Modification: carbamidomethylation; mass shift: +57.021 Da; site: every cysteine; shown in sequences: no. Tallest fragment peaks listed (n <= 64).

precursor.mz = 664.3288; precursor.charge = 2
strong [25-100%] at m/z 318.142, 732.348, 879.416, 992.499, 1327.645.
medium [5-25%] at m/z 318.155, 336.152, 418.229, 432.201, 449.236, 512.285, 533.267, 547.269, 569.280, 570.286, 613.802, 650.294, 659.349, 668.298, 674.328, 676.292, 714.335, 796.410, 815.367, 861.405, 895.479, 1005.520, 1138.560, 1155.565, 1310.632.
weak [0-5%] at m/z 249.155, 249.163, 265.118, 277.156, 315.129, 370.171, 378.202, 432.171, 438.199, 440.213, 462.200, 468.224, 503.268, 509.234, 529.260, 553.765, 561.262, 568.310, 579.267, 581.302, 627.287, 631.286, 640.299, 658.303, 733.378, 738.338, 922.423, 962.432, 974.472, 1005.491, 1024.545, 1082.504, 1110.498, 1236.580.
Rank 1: ATYLFGQEVDGK
Estimated probability: 0.99
Modifications: none | Chemical formula: C60H90N14O20 | Calculated mass: 1326.6456 Da | Error: -1.9 ppm | Matched intensity: 60% | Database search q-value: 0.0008
Fragment annotation: y4 418.23 | y5 +E 547.27 | y7 +GQ 732.35 | y8 +F 879.42 | y8++ 440.21 | y9 +L 992.50 | y10 +Y 1155.57 | b3 +ATY 336.15 | b4 +L 449.24 | y5-H2O 529.26 | y6-NH3 658.30 | y7-H2O 714.34 | y8-H2O 861.41 | y10-H2O++ 569.28 | b3-H2O 318.14 | precursor 1327.65 | internal TY 265.12 | internal YL 277.16 | internal GQE 315.13 | internal TYL 378.20
Probably co-isolated: TSDQVHFFFAK, 2+, precursor 663.83. Ions: b4 432.17 | y4 512.29 | y5 659.35 | b6 668.30 | y6 796.41 | b7 815.37 | y7 895.48 | b8 962.43 | y9 1138.56

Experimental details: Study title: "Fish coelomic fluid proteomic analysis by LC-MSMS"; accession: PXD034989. Digest: trypsin. The instrument was timsTOF Pro.